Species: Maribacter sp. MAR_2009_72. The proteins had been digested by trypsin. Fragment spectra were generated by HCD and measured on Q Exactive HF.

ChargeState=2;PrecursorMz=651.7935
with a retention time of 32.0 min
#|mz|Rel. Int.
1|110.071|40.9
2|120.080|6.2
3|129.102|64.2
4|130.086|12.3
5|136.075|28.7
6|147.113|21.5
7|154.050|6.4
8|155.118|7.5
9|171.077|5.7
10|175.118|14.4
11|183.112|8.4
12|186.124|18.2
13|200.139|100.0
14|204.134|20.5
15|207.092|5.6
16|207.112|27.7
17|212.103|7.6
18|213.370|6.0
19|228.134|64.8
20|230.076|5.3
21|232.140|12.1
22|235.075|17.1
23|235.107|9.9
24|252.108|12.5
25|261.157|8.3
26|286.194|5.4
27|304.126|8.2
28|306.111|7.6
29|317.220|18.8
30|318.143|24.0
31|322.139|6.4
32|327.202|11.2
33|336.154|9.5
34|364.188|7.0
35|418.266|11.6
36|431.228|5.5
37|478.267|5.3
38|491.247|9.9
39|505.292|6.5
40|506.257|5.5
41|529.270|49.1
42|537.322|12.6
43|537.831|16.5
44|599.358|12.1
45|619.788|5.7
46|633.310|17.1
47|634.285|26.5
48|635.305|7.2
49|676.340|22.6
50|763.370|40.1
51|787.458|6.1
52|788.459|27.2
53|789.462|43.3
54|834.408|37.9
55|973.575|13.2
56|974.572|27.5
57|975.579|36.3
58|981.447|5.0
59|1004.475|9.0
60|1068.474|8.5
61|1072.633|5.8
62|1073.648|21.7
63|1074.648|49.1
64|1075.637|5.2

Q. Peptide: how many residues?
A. 12 amino acid residues.

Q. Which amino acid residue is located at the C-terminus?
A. Arginine, written R.

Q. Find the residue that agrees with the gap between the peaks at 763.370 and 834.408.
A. Difference 71.038, in line with alanine (A) (residue mass 71.037).

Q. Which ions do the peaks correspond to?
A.
* 529.270 = y5
* 763.370 = y7
* 834.408 = y8
* 136.075 = imm. Y
* 207.112 = a2
* 676.340 = y6
* 175.118 = y1
* 232.140 = y2
* 235.107 = b2
* 1004.475 = y10-CH4SO
* 1068.474 = y10
* 304.126 = b3-H2O
* 306.111 = internal SM(ox)A
* 322.139 = b3
* 120.080 = imm. F
* 619.788 = prec-CH4SO++
* 981.447 = y9

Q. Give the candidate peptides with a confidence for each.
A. AYSM(ox)ASFPAEGR
Conf.: confident

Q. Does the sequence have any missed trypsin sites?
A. The peptide contains none.